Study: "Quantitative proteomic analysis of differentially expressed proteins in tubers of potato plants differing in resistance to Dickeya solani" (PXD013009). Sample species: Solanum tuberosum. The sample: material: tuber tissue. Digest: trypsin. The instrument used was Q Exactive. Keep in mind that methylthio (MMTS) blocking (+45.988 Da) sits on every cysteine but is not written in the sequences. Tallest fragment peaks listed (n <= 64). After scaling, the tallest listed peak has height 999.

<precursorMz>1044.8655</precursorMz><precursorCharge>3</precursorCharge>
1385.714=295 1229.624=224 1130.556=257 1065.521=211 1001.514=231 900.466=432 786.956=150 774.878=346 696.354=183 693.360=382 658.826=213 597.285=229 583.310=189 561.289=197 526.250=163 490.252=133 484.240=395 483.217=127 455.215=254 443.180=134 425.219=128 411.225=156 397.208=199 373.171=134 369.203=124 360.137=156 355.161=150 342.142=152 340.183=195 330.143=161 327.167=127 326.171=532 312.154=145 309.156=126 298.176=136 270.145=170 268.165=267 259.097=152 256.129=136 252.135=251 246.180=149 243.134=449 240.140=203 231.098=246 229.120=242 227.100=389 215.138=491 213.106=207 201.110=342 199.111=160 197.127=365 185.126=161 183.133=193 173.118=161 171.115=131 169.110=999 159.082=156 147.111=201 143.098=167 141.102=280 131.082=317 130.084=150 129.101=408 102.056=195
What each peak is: imm E = 102.056 | y1-H2O = 129.101 | y1-NH3 = 130.084 | y1 = 147.111 | a2 = 215.138 | b2 = 243.134 | internal PAT-H2O = 252.135 | internal PAT = 270.145 | internal EPV = 326.171 | b3 = 340.183 | internal PEQ = 355.161 | y3-H2O = 373.171 | internal PIEA = 411.225 | internal EPVE = 455.215 | internal PEQQ = 483.217 | internal EEKP = 484.240 | y4 = 490.252 | y5 = 561.289 | internal PVEEK = 583.310 | y8 = 900.466 | y9 = 1001.514 | y10 = 1130.556 | y11 = 1229.624
Putative peptide: IEPVEEKPEQQPATVDIVETPIEAVEDK
Certainty: 90%
Modified residues: none; Calculated monoisotopic mass: 3131.5762 Da; Backbone bonds with an ion: 9 of 27; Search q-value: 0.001; Neutral mass: 3131.575 Da; Order not shown by the fragments: I1-E2, V4-I17, P21-E23, V25-D27